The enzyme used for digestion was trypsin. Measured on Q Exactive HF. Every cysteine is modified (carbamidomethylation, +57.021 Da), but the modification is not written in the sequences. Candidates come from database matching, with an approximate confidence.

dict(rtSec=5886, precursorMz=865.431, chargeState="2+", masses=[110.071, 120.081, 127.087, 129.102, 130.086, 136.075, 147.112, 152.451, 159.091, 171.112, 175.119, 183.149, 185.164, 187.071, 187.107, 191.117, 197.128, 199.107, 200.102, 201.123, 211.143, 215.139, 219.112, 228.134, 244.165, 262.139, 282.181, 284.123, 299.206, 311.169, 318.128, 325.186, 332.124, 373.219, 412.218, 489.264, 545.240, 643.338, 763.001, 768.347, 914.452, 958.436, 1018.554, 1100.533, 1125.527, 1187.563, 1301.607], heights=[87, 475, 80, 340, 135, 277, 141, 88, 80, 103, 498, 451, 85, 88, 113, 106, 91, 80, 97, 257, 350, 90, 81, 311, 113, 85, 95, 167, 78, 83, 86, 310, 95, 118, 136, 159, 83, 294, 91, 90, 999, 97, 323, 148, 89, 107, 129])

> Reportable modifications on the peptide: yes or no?
No, there is none to report.

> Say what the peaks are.
147.112 [y1 +K]; 262.139 [y2 +D]; 489.264 [y4 +NI]; 914.452 [y8]; 1100.533 [y9 +W]; 1187.563 [y10 +S]; 1301.607 [y11 +N]; 219.112 [b2 +FA]; 129.102 [y1-H2O]; 130.086 [y1-NH3]; 191.117 [a2]; 282.181 [APL internal]; 325.186 [PLN internal]; 412.218 [PLNS internal]; 120.081 [imm F]; 159.091 [imm W]

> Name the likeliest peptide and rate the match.
FAPLNSWPDNVNIDK
Confidence in the match: confident

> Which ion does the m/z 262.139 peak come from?
It is y2 at m/z 262.139: the last 2 residues (DK), charge 1+.

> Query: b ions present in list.
b2.